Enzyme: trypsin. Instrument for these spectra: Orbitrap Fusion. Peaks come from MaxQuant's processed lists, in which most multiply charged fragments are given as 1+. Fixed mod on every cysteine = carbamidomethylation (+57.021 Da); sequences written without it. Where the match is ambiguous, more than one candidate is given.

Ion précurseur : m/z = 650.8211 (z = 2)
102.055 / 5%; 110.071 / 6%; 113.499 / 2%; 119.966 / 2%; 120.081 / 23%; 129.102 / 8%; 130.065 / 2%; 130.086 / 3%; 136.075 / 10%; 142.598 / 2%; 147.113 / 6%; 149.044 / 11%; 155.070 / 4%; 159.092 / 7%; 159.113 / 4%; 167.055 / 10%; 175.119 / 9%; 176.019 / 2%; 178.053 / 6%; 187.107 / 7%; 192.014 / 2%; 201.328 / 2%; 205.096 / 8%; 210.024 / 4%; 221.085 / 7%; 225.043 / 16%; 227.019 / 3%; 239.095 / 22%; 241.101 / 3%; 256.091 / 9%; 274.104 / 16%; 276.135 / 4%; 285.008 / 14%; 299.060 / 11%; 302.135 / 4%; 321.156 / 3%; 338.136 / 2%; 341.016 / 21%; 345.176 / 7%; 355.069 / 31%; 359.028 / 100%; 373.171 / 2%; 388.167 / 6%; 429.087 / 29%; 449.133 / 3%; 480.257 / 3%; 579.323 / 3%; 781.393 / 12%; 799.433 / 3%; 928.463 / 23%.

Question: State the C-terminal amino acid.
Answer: R, arginine.

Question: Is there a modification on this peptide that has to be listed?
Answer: None.

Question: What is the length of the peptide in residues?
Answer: Residue count: 12.

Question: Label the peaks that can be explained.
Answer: 175.119 = y1 +R | 480.257 = y4 +AAY | 579.323 = y5 +V | 781.393 = y7 +MA | 928.463 = y8 +F | 274.104 = b3 +ASD | 373.171 = b4 +V | 321.156 = y2-NH3 | 256.091 = b3-H2O | 345.176 = a4 | 302.135 = int SDV | 120.081 = imm(F) | 136.075 = imm(Y)

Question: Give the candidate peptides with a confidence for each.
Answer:
  ASDVFMAVAAYR (very high)

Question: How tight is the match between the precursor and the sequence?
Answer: Using the theoretical m/z of 650.8214, one obtains an error of -0.4 ppm.